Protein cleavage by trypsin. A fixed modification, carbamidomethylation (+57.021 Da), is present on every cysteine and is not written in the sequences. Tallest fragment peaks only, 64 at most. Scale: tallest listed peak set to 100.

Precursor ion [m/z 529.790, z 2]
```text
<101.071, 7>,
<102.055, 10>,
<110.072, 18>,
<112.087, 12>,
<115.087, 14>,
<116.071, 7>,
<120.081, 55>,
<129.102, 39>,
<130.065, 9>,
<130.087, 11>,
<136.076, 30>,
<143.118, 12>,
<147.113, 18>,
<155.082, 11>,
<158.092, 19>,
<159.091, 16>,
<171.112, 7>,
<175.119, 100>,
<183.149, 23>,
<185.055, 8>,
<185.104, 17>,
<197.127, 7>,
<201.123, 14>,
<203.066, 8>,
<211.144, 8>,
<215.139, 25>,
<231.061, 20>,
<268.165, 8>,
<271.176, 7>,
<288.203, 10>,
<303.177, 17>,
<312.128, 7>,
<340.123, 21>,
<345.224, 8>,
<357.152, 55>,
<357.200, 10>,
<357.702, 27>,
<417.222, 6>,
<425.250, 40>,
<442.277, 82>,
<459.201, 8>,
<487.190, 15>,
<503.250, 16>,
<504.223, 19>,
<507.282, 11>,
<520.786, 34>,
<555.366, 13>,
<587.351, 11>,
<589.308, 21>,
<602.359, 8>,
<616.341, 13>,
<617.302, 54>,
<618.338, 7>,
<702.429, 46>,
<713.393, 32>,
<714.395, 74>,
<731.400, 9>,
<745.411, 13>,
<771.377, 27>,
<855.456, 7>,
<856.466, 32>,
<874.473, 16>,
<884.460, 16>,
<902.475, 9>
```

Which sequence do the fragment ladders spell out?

From precursor m/z 529.790 and charge 2+, the neutral mass comes to 1057.565 Da.

y ions read from the C-terminal end; the starting point is water plus a proton (19.018):
y1 175.119: +156.101 = R
y2 288.203: +113.084 = L/I
y3 345.224: +57.021 = G
y4 442.277: +97.053 = P
y5 555.366: +113.089 = L/I
y6 702.429: +147.063 = F
y8 874.473: +172.044 = a gap that may be D + G (this step gives no order)
Intact peptide (MH+) less the final y ion: 184.10 = a gap that may be P + S (this step gives no order)

Beginning at a proton (1.007), read the b ions from the N-terminus:
b ion 185.104: +184.097 = a gap that may be P + S (this step gives no order)
b ion 357.152: +172.048 = a gap that may be D + G (this step gives no order)
b ion 504.223: +147.071 = F
b ion 617.302: +113.079 = L/I
b ion 771.377: +154.075 = a gap that may be G + P (this step gives no order)
b ion 884.460: +113.083 = L/I
From the last b ion to the whole peptide (MH+, less water): 156.10 = R

Reading, N- to C-terminus: [gap 184.097][gap 172.048]FLPGLR (unresolved stretches are given as masses). Each L may be isoleucine.

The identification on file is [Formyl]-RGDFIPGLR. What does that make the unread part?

[Formyl]-R weighs 184.096, for the gap of 184.097.
GD weighs 172.048, for the gap of 172.048.
Whole peptide: calculated 1057.567 Da, measured 1057.565.

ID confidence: 90%
Labelled peaks: imm R-NH3 (112.087), imm F (120.081), int GL-CO (143.118), int PG (155.082), y_1-NH3 (158.092), int GL (171.112), y_1 (175.119), int IP-CO (183.149), b_1 (185.104), int IP (211.144), int IPG (268.165), y_2-NH3 (271.176), y_2 (288.203), b_3-NH3 (340.123), y_3 (345.224), b_3 (357.152), y_4-NH3 (425.250), y_4 (442.277), b_4-NH3 (487.190), b_4 (504.223), p-H2O^2 (520.786), y_5 (555.366), a_5 (589.308), b_5 (617.302), y_6 (702.429), b_7 (771.377), y_8-H2O (856.466), y_8 (874.473), b_8 (884.460)